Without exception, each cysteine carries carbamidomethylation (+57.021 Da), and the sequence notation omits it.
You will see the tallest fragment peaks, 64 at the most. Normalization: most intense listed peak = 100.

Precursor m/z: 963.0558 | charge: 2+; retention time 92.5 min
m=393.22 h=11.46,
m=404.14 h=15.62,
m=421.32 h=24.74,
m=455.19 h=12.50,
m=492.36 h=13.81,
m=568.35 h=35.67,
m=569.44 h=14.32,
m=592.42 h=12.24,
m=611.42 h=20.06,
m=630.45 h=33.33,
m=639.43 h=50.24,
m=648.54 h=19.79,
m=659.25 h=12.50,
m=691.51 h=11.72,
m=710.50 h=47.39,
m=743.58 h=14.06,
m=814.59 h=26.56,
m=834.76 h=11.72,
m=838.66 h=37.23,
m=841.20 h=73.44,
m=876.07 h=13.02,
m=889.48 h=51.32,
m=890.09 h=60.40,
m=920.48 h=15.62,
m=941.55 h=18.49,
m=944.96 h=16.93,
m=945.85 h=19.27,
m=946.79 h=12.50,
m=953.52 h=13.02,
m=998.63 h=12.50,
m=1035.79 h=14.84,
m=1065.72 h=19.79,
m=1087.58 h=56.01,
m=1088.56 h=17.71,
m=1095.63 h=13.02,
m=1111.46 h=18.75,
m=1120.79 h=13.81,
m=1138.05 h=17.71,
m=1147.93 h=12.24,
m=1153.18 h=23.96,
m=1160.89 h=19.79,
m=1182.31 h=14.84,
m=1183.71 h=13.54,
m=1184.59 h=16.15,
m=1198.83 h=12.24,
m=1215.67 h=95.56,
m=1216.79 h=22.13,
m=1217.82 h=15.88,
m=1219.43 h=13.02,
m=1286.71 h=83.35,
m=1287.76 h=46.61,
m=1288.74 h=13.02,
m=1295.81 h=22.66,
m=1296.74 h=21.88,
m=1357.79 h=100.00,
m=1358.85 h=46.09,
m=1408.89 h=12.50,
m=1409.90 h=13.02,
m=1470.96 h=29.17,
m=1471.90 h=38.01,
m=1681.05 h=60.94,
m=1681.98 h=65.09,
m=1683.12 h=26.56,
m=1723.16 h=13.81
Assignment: FPPLLAAQCIAILLEAGK - 90%
Mods: only the fixed ones
Chemical formula: C90H149N21O23S
Calculated mass: 1924.0856 Da
Error: +5.9 ppm
Explained intensity: 65%
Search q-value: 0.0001
Protein: Uncharacterized protein (Tb11.02.3000, Q385N5)
Measured neutral mass: 1924.097 Da
Stretches of unproven order: P3-L4, E15-K18
What each peak is:
y4: 404.14
b4: 455.19
b5: 568.35
b5+i: 569.44
a6: 611.42
y6: 630.45
b6: 639.43
b7: 710.50
y7: 743.58
y8: 814.59
b8: 838.66
y16²⁺: 841.20
y17²⁺: 889.48
b9: 998.63
y10: 1087.58
y10+i: 1088.56
y11: 1215.67
y11+i: 1216.79
y12: 1286.71
y12+i: 1287.76
b12: 1295.81
b12+i: 1296.74
y13: 1357.79
y13+i: 1358.85
b13: 1408.89
b13+i: 1409.90
y14: 1470.96
y16: 1681.05
y16+i: 1681.98

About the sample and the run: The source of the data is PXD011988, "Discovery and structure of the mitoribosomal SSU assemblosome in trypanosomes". Species of origin: Trypanosoma brucei brucei TREU927. The sample: strain: TREU927; material: affinity-purified mitoribosomal small subunit assembly intermediate. The proteins had been digested by trypsin. What were the spectra measured on? LTQ Orbitrap Elite. Low-resolution MS/MS; allow 0.5 m/z on fragment masses.